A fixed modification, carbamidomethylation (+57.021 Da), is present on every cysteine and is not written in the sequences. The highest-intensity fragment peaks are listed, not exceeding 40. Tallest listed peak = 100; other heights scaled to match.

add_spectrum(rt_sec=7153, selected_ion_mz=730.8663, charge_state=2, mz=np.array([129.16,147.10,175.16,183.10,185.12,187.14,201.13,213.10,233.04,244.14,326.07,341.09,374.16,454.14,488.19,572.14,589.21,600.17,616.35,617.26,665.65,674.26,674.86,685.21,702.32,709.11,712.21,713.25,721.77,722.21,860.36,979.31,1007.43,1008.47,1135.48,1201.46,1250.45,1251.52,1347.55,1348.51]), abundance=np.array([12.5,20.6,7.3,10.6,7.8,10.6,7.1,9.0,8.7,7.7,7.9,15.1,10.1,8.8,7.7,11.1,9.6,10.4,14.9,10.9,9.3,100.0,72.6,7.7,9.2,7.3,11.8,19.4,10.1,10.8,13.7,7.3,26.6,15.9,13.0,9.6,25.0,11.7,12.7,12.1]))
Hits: {"IPN[Deamidated]GAFEDLENLK": "99%"}
Modifications: deamidation on N3 | Calculated monoisotopic mass: 1459.7195 Da | Protein: Peroxidasin homolog (Pxdn, Q3UQ28) | Location: 98-110 | Observed mass: 1459.718 Da | Stretches of unproven order: G4-A5, E7-D8, L9-E10
Assignments: 147.10: y1, 183.10: a2, 326.07: b3, 374.16: y3, 454.14: b5, 616.35: y5, 674.26: y12++, 702.32: a7, 712.21: b7-H2O, 713.25: b7-NH3, 721.77: precursor-H2O++, 860.36: y7, 1007.43: y8, 1008.47: y8 iso1, 1135.48: y10, 1201.46: b11, 1250.45: y11, 1251.52: y11 iso1, 1347.55: y12, 1348.51: y12 iso1

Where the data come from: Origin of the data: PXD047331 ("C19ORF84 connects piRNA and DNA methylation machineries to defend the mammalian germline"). Sample: Mus musculus. The study examines how the piRNA pathway directs DNA methylation of young transposons in the male mouse germline, identifying C19ORF84 as a partner of SPOCD1 that links it to the de novo methylation machinery. Immunoprecipitation-mass spectrometry of tagged germline proteins was used to define interactors; this run is an HA-tagged DNMT3L pull-down. The protein sample was treated with trypsin for digestion. Instrument used: Orbitrap Fusion Lumos. Fragmentation used: HCD. The fragment scans are low resolution (about ±0.5 m/z).